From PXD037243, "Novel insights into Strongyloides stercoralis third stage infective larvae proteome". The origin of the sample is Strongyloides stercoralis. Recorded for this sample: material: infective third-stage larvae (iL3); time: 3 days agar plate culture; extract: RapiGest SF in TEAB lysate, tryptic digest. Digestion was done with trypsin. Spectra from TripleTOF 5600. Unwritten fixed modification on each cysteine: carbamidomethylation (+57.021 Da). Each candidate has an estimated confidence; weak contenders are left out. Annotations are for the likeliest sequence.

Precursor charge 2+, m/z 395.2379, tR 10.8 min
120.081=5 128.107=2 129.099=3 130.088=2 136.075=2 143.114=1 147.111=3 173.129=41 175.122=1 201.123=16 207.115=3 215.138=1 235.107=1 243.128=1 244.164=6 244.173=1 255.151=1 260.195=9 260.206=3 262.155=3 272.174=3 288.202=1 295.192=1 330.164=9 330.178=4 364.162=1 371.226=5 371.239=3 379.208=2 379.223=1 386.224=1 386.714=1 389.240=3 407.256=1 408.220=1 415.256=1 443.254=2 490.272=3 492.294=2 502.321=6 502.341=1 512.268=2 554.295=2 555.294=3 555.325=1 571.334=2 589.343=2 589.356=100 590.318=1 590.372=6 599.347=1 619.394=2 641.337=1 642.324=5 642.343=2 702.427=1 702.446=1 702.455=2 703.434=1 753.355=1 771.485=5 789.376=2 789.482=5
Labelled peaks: 147.111 y1 +K, 260.195 y2 +I, 389.240 y3 +E, 502.321 y4 +L, 589.356 y5 +S, 702.446 y6 +L, 201.123 b2 +SL, 130.088 y1-NH3, 371.226 y3-H2O, 571.334 y5-H2O, 512.268 b5-H2O, 173.129 a2, 330.164 internal SLE
Putative IDs:
1. SLSLEIK, probability 0.99
Mods: none
Formula: C35H64N8O12
Mass error: -4.0 ppm
Intensity explained: 64%
Bond coverage: 6 of 6
Residues whose order the peaks leave open: none